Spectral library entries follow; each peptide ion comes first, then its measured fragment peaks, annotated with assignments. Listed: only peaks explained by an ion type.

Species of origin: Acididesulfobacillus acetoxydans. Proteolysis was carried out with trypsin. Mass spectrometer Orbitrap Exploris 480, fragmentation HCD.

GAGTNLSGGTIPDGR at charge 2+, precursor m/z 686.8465
101.0722	0.024 <a2>
129.0661	0.034 <b2>
175.1205	0.052 <y1>
186.0906	0.034 <b3>
200.1412	0.035 <int(NL-CO)>
216.1003	0.030 <int(TN)>
228.1357	0.035 <int(NL)>
232.1419	0.263 <y2>
255.1117	0.026 <int(GTN-H2O)>
269.1256	0.031 <b4-H2O>
273.1233	0.048 <int(GTN)>
287.1368	0.048 <b4>
383.1701	0.028 <b5-H2O>
384.1529	0.108 <b5-NH3>
427.1958	0.049 <y4-NH3>
444.2225	0.488 <y4>
486.2676	0.031 <a6>
496.2522	0.053 <b6-H2O>
497.2389	0.118 <b6-NH3>
514.2637	0.103 <b6>
557.3102	0.075 <y5>
583.2892	0.036 <b7-H2O>
584.2726	0.038 <b7-NH3>
658.3546	0.065 <y6>
715.3812	0.135 <y7>
772.3969	0.541 <y8>
841.4241	0.052 <y9-H2O>
859.4310	1.000 <y9>
911.4585	0.034 <b11-H2O>
972.5114	0.234 <y10>
1086.5585	0.172 <y11>
Assignment confidence: almost certain, 99%

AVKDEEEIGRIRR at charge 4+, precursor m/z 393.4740
102.0561	0.131 <imm. E>
143.1187	1.000 <a2>
158.0937	0.128 <y1-NH3>
171.1140	0.226 <b2>
175.1201	0.669 <y1>
272.1375	0.252 <b5^2+>
385.7652	0.130 <y6^2+>
424.8968	0.312 <y10^3+>
450.2851	0.141 <y7^2+>
467.5933	0.475 <y11^3+>
486.2460	0.192 <b9^2+>
505.8073	0.134 <y8-H2O^2+>
514.8085	0.188 <y8^2+>
579.3212	0.218 <y9^2+>
628.3304	0.320 <y10-NH3^2+>
636.8387	0.571 <y10^2+>
Assignment confidence: almost certain, 99%

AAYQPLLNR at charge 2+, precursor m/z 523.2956
101.0715	0.107 <imm. Q>
115.0872	0.073 <a2>
136.0763	0.568 <imm. Y>
143.0820	0.058 <b2>
175.1197	0.241 <y1>
306.1474	0.067 <b3>
514.2933	0.125 <precursor-H2O^2+>
612.3875	1.000 <y5>
723.4171	0.085 <y6-NH3>
740.4431	0.107 <y6>
871.4706	0.077 <b8>
903.5062	0.084 <y7>
Assignment confidence: highly likely, 95%

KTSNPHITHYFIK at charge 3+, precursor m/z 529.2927
101.1079	0.083 <a1>
110.0720	0.228 <imm. H>
120.0815	0.123 <imm. F>
129.1030	1.000 <y1-H2O>
130.0871	0.198 <y1-NH3>
136.0765	0.216 <imm. Y>
147.1135	0.287 <y1>
242.1859	0.086 <y2-H2O>
520.7967	0.165 <y8-H2O^2+>
523.6146	0.232 <precursor-NH3^3+>
578.3217	0.173 <y9^2+>
678.8630	0.080 <y11^2+>
729.3889	0.216 <y12^2+>
808.4358	0.146 <y6>
921.5267	0.159 <y7>
Assignment confidence: almost certain, 99%

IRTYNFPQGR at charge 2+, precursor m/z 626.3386
136.0763	0.249 <imm. Y>
158.0939	0.223 <y1-NH3>
175.1192	0.523 <y1>
232.1415	0.185 <y2>
253.1675	0.597 <b2-NH3>
270.1943	0.299 <b2>
440.2250	0.409 <y4-NH3>
457.2560	0.590 <y4>
561.2805	0.220 <y9-NH3^2+>
569.7949	0.187 <y9^2+>
604.3223	0.620 <y5>
617.3319	0.768 <precursor-H2O^2+>
617.8284	0.949 <precursor-NH3^2+>
648.3475	0.312 <b5>
718.3643	0.315 <y6>
767.4178	0.345 <a6>
795.4144	0.820 <b6>
881.4308	0.386 <y7>
982.4796	1.000 <y8>
1077.5519	0.313 <b9>
1121.5460	0.145 <y9-NH3>
Assignment confidence: almost certain, 99%